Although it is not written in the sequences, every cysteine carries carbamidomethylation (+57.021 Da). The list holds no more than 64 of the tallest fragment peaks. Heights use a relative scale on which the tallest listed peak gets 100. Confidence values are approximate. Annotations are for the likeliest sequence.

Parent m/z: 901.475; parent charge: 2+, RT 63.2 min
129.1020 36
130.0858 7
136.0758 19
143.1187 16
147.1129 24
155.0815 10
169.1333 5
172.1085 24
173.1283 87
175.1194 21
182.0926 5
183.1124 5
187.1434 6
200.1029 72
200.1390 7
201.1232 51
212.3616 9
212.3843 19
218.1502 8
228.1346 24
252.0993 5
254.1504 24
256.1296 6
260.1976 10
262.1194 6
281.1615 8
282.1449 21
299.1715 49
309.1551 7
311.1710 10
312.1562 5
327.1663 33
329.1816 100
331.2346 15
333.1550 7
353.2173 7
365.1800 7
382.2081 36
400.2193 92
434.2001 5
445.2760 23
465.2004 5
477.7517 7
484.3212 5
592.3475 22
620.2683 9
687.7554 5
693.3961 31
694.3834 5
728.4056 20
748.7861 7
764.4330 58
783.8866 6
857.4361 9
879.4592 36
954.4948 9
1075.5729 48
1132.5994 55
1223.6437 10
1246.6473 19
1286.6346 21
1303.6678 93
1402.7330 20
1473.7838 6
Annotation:
y1 +K: 147.1129
y2 +I: 260.1976
y3 +A: 331.2346
y4 +N: 445.2760
y5 +F: 592.3475
y6 +T: 693.3961
y7 +A: 764.4330
y8 +D: 879.4592
y10 +PV: 1075.5729
y11 +G: 1132.5994
y12 +N: 1246.6473
y13 +G: 1303.6678
y14 +V: 1402.7330
y15 +A: 1473.7838
b2 +TV: 201.1232
b3 +Q: 329.1816
b4 +A: 400.2193
y1-18: 129.1020
y1-17: 130.0858
y13-17: 1286.6346
b2-18: 183.1124
b3-18: 311.1710
b3-17: 312.1562
b4-18: 382.2081
a2: 173.1283
int GP: 155.0815
int QA-28: 172.1085
int QA: 200.1029
int VQ-28: 200.1390
int VQ: 228.1346
int GPV: 254.1504
int FN: 262.1194
int VQA: 299.1715
int FNA: 333.1550
ID: TVQAVGNGPVDATFNAIK
Confidence in the match: 99%
Theoretical neutral mass: 1800.9370 Da
Share of listed intensity explained: 79%
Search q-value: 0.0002
Precursor neutral mass: 1800.935 Da

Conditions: The sample comes from Hyphomicrobium sp. MC8b. Sample details: strain: MC8b; material: cells; medium: mineral minimal medium; time: exponential phase; genome: PRJEB40967. The protease used was trypsin. Instrument = Q Exactive HF.